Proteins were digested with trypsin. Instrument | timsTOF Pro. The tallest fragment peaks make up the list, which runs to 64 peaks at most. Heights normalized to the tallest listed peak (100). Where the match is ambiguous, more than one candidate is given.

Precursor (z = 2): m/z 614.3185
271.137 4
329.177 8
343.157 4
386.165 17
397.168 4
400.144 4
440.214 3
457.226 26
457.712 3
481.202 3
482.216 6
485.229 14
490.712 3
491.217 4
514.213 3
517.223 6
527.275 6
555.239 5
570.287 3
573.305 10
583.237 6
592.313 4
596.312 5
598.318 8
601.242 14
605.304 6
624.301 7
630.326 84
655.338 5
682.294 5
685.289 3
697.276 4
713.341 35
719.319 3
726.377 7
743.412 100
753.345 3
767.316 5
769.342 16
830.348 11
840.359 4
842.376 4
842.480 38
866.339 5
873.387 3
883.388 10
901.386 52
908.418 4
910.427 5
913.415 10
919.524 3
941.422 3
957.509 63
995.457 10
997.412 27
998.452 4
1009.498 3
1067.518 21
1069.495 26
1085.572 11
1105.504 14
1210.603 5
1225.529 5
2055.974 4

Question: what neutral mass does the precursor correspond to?
M = (m/z − 1.00728) × 2 = 1226.622 Da.

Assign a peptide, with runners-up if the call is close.
1) AAQDVLGNNAVR: 99%

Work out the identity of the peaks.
{"b3": 271.14, "QDV internal": 343.16, "b4": 386.17, "b5": 485.23, "y11-NH3²⁺": 570.29, "y5": 573.31, "b6": 598.32, "y6": 630.33, "b7": 655.34, "y7-NH3": 726.38, "y7": 743.41, "y8": 842.48, "y9": 957.51, "y10": 1085.57}
Likely also present: NSVSEPTDAPAAA, charge 2, m/z 615.28; its peaks: b5 517.22, y8 713.34, b8 830.35, b9 901.39